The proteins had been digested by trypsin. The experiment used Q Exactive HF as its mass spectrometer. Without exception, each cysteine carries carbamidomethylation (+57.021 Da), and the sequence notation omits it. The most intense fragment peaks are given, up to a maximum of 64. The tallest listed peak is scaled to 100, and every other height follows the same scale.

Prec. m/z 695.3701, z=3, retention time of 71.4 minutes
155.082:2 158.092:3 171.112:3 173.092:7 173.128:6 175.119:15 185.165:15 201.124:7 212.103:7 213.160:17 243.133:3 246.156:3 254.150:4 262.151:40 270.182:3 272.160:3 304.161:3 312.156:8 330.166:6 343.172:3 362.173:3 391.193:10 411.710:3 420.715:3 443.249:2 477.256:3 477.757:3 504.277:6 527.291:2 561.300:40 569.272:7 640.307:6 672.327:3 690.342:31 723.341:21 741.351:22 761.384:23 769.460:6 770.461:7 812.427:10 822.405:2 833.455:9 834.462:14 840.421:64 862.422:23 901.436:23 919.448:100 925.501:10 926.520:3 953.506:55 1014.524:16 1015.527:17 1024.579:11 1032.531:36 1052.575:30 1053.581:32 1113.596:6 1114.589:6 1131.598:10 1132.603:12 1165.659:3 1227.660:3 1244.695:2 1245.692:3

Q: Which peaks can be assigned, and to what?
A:
| m/z | ion |
|---|---|
| 919.448 | y9 |
| 840.421 | b8 |
| 953.506 | b9 |
| 561.300 | y5 |
| 262.151 | y2 |
| 1032.531 | y10 |
| 1053.581 | b10+i |
| 690.342 | y6 |
| 1052.575 | b10 |
| 761.384 | y7 |
| 862.422 | y8 |
| 901.436 | y9-H2O |
| 741.351 | b7 |
| 723.341 | b7-H2O |
| 213.160 | int VL |
| 1015.527 | y10-H2O+i |
| 1014.524 | y10-H2O |
| 175.119 | y1 |
| 185.165 | int VL-CO |
| 1132.603 | y11+i |
| 1024.579 | a10 |
| 391.193 | y3 |
| 812.427 | a8 |
| 1131.598 | y11 |
| 312.156 | int LES-H2O |
| 569.272 | b5 |
| 173.092 | int AT |
| 212.103 | b4-NH3²⁺ |
| 201.124 | int TV |
| 330.166 | int LES |
| 504.277 | y4 |
| 640.307 | b6 |
| 173.128 | int TV-CO |
| 1113.596 | y11-H2O |
| 254.150 | int ATV-H2O |
| 477.757 | b9²⁺+i |
| 343.172 | b3 |
| 270.182 | int VLG |
| 411.710 | b8-H2O²⁺ |
| 362.173 | b7-H2O²⁺ |
| 672.327 | y6-H2O |
| 477.256 | b9²⁺ |
| 420.715 | b8²⁺ |
| 1165.659 | b11 |
| 158.092 | y1-NH3 |
| 171.112 | int LG |
| 1245.692 | y12+i |
| 243.133 | int LE |
| 1227.660 | y12-NH3 |
| 272.160 | int ATV |
| 155.082 | int AT-H2O |
| 822.405 | b8-H2O |
| 1244.695 | y12 |

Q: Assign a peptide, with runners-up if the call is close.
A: ARDPEATVLVLGTAEGLESR (99%)

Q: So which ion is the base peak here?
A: m/z 919.448 is y9: the last 9 residues (GTAEGLESR), charge 1+.

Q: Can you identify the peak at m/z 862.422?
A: The identity of the m/z 862.422 peak is y8: the last 8 residues (TAEGLESR), charge 1+.